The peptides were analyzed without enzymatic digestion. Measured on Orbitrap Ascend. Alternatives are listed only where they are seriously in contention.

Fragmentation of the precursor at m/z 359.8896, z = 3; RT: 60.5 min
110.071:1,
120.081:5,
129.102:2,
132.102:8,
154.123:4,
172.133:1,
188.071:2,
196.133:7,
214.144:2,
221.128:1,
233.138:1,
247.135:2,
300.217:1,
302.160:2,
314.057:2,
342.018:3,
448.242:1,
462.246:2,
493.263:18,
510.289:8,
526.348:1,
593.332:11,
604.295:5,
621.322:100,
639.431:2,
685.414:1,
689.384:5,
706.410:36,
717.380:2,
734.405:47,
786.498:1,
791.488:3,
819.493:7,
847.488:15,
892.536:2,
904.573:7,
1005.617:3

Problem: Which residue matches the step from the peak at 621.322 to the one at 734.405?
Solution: The separation is 113.083, consistent with leucine or isoleucine (L/I) at residue mass 113.084.

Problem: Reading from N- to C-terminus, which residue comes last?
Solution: Leucine or isoleucine, written L/I.

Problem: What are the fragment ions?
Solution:
132.102 y1
493.263 b4
247.135 b4++
621.322 b5
734.405 b6
847.488 b7
604.295 b5-NH3
302.160 b5-H2O++
717.380 b6-NH3
706.410 a6
819.493 a7
110.071 imm(H)

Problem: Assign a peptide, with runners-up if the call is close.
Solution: QRAHQILVL [almost certain, 99%]

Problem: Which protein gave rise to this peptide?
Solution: Antigen peptide transporter 2 (TAP2, Q03519), residues 667 to 675.

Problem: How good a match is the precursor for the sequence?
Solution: Calculated m/z 359.8891 implies an error of +1.4 ppm.